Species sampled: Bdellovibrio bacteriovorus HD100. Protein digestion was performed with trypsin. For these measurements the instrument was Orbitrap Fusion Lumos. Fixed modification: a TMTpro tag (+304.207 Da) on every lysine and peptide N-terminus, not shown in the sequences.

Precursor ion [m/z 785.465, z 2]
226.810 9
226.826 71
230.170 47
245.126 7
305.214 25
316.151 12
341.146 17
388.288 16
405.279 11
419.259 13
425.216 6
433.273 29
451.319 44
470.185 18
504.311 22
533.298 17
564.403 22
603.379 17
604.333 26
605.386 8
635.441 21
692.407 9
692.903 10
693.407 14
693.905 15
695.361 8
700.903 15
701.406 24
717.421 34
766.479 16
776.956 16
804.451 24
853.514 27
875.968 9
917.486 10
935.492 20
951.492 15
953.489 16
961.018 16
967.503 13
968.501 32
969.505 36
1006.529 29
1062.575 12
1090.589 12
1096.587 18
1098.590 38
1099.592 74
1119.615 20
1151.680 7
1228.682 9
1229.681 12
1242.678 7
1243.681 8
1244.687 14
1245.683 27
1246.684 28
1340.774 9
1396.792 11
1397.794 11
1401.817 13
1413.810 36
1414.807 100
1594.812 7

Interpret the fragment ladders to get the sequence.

With m/z 785.465 and charge 2+, the precursor has a neutral mass of 1568.915 Da.

Starting from water plus a proton (19.018), the y series reads from the C-terminus:
y1 451.319: +432.301 = K(+304.21)
y2 564.403: +113.084 = L/I
y3 635.441: +71.038 = A
y4 766.479: +131.038 = M
y5 853.514: +87.035 = S
y ion 1151.680: +298.166 = residues left unassigned
Mass difference, last y ion to MH+: 418.24 = N with the terminal +304.21

b ladder as read from the N-terminus, with a proton (1.007) as the base:
b1 419.259: +418.252 = N with the terminal +304.21
b2 533.298: +114.039 = N
b3 604.333: +71.035 = A
b4 717.421: +113.088 = L/I
b5 804.451: +87.030 = S
b6 935.492: +131.041 = M
b7 1006.529: +71.037 = A
b8 1119.615: +113.086 = L/I
Between the last b ion and the whole peptide (MH+ - H2O): 432.30 = K(+304.21)

Peptide: NNALSMALK | calculated mass: 1568.921 Da. Telling L from I takes more than these masses.

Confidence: very high
Matched peaks: 305.214 -> tag ion, 419.259 -> b1, 451.319 -> y1, 533.298 -> b2, 564.403 -> y2, 604.333 -> b3, 635.441 -> y3, 717.421 -> b4, 766.479 -> y4, 776.956 -> prec-NH3^2, 804.451 -> b5, 853.514 -> y5, 917.486 -> b6-H2O, 935.492 -> b6, 1006.529 -> b7, 1119.615 -> b8, 1151.680 -> y8